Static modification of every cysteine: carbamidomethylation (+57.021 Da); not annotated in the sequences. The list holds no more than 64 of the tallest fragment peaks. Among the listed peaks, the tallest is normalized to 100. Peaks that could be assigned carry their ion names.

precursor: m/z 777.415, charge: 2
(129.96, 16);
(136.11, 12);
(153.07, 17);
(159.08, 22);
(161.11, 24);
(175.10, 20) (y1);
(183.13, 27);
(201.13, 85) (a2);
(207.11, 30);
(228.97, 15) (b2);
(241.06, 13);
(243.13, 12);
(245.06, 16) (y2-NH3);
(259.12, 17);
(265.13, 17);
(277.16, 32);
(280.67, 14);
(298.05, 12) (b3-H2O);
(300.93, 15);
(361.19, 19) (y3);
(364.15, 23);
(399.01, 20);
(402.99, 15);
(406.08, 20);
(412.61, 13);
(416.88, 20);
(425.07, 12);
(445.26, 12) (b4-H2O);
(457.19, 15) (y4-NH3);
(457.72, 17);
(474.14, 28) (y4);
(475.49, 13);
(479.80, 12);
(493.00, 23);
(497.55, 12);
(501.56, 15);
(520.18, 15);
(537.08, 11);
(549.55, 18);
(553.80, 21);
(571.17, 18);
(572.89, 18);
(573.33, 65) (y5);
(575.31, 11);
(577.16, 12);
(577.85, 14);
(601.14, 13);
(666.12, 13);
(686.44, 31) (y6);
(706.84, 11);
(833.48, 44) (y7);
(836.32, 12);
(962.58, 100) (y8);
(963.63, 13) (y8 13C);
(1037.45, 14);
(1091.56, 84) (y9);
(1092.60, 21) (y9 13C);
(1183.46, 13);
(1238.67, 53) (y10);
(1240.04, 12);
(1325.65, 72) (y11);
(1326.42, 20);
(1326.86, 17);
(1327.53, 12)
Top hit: EVSFEEFIVLVSR
Match probability: 99%
Elemental formula: C72H112N16O22
Intensity explained: 48%
Backbone bonds with an ion: 10 of 12
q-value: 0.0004
Order not fixed by the main ion series: E1-V2, V11-S12

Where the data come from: Digestion protease: trypsin. Fragmentation was carried out by HCD. MS2 resolution: low (0.5 m/z tolerance).